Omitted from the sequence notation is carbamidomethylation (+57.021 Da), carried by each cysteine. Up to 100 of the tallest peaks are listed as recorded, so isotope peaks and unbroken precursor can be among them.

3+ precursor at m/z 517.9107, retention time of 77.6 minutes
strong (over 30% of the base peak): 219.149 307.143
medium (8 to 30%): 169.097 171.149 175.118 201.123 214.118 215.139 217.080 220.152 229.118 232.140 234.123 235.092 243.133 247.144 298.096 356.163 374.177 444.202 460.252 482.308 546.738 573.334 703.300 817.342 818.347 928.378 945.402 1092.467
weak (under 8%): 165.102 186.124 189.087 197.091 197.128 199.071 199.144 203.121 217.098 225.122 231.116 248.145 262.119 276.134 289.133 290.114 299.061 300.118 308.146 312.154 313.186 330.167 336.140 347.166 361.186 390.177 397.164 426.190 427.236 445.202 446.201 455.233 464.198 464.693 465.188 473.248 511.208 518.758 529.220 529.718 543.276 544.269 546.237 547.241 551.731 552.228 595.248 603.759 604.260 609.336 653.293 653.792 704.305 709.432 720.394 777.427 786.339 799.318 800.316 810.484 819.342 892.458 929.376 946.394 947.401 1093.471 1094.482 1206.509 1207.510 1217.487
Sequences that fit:
* FVVNFQNCVHCK [0.99]
Mods: only the fixed ones
Molecular formula: C68H102N20O18S2
Monoisotopic mass: 1550.7122 Da
Precursor mass error: -1.3 ppm
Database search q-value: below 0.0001
From protein: Electron transfer flavoprotein-ubiquinone oxidoreductase (SPO0316, Q5LXA0)
Residues: 510-521
Organism: Ruegeria pomeroyi
Residues the ladder does not order: F1-V2, C8-V9, C11-K12
Interpreted peaks:
int VV-CO 171.149
int VN-CO 186.124
int VV 199.144
int VN 214.118
a2 219.149
a2 13C 220.152
int NF-CO 234.123
b2 247.144
b2 13C 248.145
int NF 262.119
int FQ 276.134
y2-H2O 289.133
y2-NH3 290.114
int HC 298.096
y2 307.143
y2 13C 308.146
int VVN 313.186
int VNF 361.186
int NFQ 390.177
int CVH 397.164
y3-H2O 426.190
y3 444.202
y3 13C 445.202
y3 13C2 446.201
b4 460.252
y7-NH3^2+ 464.693
int NCVH 511.208
y8^2+ 546.738
y8^2+ 13C 547.241
y9-NH3^2+ 595.248
y9^2+ 603.759
y9^2+ 13C 604.260
y10^2+ 653.293
y10^2+ 13C 653.792
y5 703.300
y5 13C 704.305
y6-NH3 800.316
y6 817.342
y6 13C 818.347
y7-NH3 928.378
y7-NH3 13C 929.376
y7 945.402
y8 1092.467
y8 13C 1093.471
y8 13C2 1094.482
y9 1206.509
y9 13C 1207.510

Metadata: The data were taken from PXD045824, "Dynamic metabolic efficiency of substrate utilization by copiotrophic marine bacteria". The study's record names Alteromonas macleodii and Ruegeria pomeroyi DSS-3. The sample: strain: DSS-3; material: cells; medium: acetate. Proteolysis was carried out with trypsin. Instrument | Orbitrap Fusion.